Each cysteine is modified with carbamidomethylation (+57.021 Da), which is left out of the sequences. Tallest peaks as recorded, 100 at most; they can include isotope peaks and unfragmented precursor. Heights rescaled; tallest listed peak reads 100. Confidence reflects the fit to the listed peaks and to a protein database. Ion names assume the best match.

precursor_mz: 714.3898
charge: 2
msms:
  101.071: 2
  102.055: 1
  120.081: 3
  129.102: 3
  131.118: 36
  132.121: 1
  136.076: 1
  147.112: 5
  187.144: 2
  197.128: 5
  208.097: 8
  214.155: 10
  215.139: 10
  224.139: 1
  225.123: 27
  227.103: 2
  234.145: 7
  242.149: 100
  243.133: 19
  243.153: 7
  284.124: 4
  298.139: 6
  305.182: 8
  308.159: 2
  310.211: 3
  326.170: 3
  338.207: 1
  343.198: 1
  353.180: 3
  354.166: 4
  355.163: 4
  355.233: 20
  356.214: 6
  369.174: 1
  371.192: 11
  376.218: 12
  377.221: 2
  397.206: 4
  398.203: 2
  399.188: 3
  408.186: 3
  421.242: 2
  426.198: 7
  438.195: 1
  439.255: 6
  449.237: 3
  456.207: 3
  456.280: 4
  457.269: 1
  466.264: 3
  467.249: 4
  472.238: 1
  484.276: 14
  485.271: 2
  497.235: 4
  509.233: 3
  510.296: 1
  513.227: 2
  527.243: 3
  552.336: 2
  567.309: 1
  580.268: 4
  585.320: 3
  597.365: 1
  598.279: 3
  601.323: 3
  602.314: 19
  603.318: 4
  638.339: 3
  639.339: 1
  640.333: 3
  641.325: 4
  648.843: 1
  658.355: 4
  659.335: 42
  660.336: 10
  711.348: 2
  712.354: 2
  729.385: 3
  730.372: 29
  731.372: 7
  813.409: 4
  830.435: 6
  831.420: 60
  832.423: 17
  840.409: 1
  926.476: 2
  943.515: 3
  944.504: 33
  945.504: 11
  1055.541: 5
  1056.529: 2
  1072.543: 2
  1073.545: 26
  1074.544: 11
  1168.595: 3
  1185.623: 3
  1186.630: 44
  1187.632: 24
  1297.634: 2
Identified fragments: 147.112: y1 +K; 234.145: y2 +S; 305.182: y3 +A; 376.218: y4 +A; 602.314: y6 +PQ(deam); 659.335: y7 +G; 730.372: y8 +A; 831.420: y9 +T; 944.504: y10 +I; 1073.545: y11 +E; 1186.630: y12 +L; 242.149: b2 +LQ; 355.233: b3 +L; 484.276: b4 +E; 597.365: b5 +I; 129.102: y1-H2O; 641.325: y7-H2O; 813.409: y9-H2O; 1055.541: y11-H2O; 648.843: y13-H2O^2+; 224.139: b2-H2O; 225.123: b2-NH3; 338.207: b3-NH3; 466.264: b4-H2O; 467.249: b4-NH3; 214.155: a2; 456.280: a4; 187.144: int IT-CO; 197.128: int IT-H2O; 215.139: int IT; 227.103: int PQ(deam); 243.133: int LE; 284.124: int GPQ(deam); 298.139: int PQ(deam)A; 343.198: int ITAG; 353.180: int QLE-H2O; 355.163: int AGPQ(deam); 356.214: int LEI; 369.174: int PQ(deam)AA; 371.192: int QLE; 456.207: int PQ(deam)AAS; 457.269: int LEIT; 101.071: imm(Q); 102.055: imm(E); 243.153: b2 13C; 377.221: y4 13C; 485.271: b4 13C; 603.318: y6 13C; 660.336: y7 13C; 731.372: y8 13C; 832.423: y9 13C; 945.504: y10 13C; 1056.529: y11-H2O 13C; 1074.544: y11 13C; 1187.632: y12 13C
Top candidate: LQLEITAGPQ(deam)AASK, probability 99%
Formula: C62H106N16O22
Calculated monoisotopic mass: 1426.7668 Da
Order not shown by the fragments: L1-Q2, P9-Q10

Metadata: The sample analysed here came from Xenopus tropicalis. The sample: material: whole embryo lysate, soluble fraction; genotype: mink1 crispant; treatment: Cas9 with mink1 sgRNA injection; time: stage 12. Recorded on LTQ Orbitrap Elite.